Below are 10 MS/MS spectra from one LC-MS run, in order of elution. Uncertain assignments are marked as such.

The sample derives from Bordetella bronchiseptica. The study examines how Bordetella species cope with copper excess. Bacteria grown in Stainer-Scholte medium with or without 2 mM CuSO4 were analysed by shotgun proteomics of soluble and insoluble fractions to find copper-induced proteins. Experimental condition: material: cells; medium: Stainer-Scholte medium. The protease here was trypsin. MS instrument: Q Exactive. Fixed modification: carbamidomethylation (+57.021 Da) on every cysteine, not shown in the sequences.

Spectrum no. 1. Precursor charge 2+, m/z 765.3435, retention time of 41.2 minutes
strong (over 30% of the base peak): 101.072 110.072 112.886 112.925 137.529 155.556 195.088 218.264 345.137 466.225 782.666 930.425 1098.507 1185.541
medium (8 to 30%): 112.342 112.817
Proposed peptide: TDQSPAPTAQDENR [60%]; else another sequence or form [40%]
Marked peaks: 1098.51 -> y10; 1185.54 -> y11; 930.43 -> y8; 101.07 -> immonium Q; 345.14 -> b3

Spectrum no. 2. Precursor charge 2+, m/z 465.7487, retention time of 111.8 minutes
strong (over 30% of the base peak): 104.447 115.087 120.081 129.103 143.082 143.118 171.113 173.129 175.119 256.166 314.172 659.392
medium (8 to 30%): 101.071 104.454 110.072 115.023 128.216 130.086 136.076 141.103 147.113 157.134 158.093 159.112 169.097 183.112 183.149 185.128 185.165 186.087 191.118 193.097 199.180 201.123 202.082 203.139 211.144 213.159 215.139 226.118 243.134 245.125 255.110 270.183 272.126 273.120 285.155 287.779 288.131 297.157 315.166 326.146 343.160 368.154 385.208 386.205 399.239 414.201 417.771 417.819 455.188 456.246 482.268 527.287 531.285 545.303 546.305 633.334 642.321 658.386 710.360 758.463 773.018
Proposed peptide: AAIEAAGGSLA [85%]; else another sequence or form [15%]
PTMs: none
Elemental formula: C39H67N11O15
Order not fixed by the main ion series: G7-S9, L10-A11
Marked peaks: 115.09 -> a2; 256.17 -> b3; 143.08 -> b2; 456.25 -> b5; 385.21 -> b4; 203.14 -> y2; 527.29 -> b6; 185.13 -> y2-H2O; 386.21 -> y5-H2O

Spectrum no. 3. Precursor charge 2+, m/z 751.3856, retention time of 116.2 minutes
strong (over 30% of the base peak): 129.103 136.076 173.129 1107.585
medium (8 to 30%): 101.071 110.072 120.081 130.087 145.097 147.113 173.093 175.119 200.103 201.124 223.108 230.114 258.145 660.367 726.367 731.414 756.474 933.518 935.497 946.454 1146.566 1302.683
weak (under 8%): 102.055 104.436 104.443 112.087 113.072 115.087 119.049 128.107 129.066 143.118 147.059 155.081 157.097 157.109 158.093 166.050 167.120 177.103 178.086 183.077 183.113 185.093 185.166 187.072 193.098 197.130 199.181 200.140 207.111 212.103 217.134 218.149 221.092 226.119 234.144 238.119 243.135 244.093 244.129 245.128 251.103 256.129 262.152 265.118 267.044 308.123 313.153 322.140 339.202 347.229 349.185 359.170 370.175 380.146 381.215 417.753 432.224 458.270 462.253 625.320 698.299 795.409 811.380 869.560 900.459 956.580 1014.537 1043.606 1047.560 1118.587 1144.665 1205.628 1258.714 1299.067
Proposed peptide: AQPSANPQLSYGLR [55%]; else another sequence or form [45%]
Marked peaks: 136.08 -> immonium Y; 175.12 -> y1; 933.52 -> y8; 200.10 -> b2; 101.07 -> immonium Q; 1302.68 -> y12; 370.18 -> int PSAN; 183.08 -> b2-NH3; 1047.56 -> y9; 158.09 -> y1-NH3; 1205.63 -> y11; 112.09 -> immonium R-NH3; 157.11 -> y1-H2O; 238.12 -> int PSA-H2O; 313.15 -> int QPS; 256.13 -> int PSA; 308.12 -> int SYG; 339.20 -> int PQL

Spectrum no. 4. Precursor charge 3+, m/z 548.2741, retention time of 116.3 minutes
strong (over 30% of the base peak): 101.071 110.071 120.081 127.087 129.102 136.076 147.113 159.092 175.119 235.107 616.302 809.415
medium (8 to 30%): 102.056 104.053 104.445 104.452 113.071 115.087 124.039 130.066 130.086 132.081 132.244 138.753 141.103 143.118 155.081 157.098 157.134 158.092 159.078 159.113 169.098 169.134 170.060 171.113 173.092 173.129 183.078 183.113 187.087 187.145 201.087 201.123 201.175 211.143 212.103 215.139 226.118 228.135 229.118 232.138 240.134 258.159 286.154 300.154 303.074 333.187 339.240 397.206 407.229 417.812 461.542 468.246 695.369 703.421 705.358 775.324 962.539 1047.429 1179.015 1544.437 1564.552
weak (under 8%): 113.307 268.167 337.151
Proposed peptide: none found

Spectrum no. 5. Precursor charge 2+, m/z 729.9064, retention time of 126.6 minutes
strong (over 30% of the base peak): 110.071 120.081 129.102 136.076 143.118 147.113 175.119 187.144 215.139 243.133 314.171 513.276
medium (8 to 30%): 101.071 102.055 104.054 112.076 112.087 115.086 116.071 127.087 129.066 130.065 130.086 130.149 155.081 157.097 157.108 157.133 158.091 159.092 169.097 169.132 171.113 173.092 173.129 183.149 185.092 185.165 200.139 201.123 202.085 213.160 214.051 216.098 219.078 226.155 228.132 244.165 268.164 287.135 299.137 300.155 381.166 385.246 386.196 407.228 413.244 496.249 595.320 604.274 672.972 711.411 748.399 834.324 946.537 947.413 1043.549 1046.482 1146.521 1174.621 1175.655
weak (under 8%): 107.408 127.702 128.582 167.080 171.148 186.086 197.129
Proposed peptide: RQLDVVPAYIER [50%]; else another sequence or form [50%]
Marked peaks: 175.12 -> y1; 136.08 -> immonium Y; 314.17 -> int DVV; 513.28 -> b4; 157.11 -> y1-H2O; 102.06 -> immonium E; 101.07 -> immonium Q; 748.40 -> y6; 946.54 -> y8; 112.09 -> immonium R-NH3; 158.09 -> y1-NH3; 287.14 -> y2-NH3; 711.41 -> b6; 1043.55 -> y9-H2O; 595.32 -> b5-NH3; 268.16 -> int VPA; 496.25 -> b4-NH3

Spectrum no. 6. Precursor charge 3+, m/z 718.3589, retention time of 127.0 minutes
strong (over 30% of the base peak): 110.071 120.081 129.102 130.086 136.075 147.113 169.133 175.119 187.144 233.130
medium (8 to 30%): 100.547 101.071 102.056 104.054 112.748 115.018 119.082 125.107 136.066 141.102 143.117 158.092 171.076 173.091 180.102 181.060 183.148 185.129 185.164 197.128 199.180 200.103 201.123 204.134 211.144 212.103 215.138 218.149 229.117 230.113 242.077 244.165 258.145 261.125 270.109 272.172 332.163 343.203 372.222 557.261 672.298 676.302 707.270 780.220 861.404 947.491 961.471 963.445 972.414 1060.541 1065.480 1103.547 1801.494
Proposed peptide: none found

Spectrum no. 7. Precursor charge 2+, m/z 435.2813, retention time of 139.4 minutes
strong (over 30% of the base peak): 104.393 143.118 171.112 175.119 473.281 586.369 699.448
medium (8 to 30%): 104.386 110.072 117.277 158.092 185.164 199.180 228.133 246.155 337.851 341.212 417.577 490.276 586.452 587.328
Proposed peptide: GLIINIAR [55%]; else GIIINIAR [35%]
Leucine and isoleucine cannot be told apart here.
Marked peaks, assuming the first: 143.12 -> a2; 586.37 -> y5; 175.12 -> y1; 473.28 -> y4; 171.11 -> b2; 699.45 -> y6; 228.13 -> int IN; 158.09 -> y1-NH3; 246.16 -> y2

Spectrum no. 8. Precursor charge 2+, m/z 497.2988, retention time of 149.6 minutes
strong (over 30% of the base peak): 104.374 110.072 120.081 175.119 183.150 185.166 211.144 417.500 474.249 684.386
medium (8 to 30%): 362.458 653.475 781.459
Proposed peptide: VLPPLPMAR [85%]; else another sequence or form [15%]
PTMs: none
Elemental formula: C46H80N12O10S
Order not fixed by the main ion series: V1-P3, P4-L5, P6-A8
Marked peaks: 474.25 -> y4; 684.39 -> y6; 175.12 -> y1; 185.17 -> a2

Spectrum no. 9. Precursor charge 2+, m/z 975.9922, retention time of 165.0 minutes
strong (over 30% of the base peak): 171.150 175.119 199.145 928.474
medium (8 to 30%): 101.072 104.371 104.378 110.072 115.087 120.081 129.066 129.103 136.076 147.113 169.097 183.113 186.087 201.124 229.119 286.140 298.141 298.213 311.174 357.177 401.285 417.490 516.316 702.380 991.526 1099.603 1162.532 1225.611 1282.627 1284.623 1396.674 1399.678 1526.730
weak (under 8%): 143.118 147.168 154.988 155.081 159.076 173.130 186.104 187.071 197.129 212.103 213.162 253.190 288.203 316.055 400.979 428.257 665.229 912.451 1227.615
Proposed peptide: no reliable match

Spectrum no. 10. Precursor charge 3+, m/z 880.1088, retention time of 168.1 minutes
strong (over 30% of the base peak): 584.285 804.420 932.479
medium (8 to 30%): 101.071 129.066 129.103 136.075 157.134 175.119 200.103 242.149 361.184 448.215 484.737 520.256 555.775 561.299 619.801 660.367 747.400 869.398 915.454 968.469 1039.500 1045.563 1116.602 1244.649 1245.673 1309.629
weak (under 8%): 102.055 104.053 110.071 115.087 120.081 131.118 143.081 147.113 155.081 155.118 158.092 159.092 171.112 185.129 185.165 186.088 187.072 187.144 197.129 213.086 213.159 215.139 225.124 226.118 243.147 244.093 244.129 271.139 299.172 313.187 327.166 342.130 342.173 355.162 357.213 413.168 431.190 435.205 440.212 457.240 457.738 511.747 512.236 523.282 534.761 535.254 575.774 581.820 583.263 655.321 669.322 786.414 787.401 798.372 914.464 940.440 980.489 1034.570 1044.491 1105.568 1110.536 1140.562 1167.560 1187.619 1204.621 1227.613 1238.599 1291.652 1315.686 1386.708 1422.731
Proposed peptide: no reliable match